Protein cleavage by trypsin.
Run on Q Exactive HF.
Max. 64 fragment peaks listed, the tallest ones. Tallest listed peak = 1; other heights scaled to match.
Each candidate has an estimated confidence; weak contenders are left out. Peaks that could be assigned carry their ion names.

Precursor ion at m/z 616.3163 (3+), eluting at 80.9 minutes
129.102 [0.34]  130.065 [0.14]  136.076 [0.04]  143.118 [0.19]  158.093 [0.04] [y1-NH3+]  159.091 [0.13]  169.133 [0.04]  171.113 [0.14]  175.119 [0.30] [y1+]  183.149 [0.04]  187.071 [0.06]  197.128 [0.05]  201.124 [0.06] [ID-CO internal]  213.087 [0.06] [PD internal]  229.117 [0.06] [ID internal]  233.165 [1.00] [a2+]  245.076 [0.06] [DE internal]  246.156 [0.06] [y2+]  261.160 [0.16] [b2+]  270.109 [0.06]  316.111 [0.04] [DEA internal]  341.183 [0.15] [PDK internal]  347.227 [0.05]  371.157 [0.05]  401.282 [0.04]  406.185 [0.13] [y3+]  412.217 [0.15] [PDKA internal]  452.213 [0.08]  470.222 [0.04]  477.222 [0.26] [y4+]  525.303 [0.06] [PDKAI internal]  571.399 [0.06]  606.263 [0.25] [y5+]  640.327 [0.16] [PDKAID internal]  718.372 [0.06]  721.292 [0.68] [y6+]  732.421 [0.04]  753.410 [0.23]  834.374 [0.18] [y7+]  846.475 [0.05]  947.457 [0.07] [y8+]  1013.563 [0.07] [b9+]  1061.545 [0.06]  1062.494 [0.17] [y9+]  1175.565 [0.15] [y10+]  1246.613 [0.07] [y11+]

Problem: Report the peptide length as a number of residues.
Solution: Number of residues: 16.

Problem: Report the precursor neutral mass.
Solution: 1845.927 Da, calculated as (m/z − 1.00728) × 3.

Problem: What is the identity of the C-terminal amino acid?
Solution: R = arginine.

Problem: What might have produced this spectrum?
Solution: {"FLPDKAIDLIDEAC[Carbamidomethyl]AR": "99%"}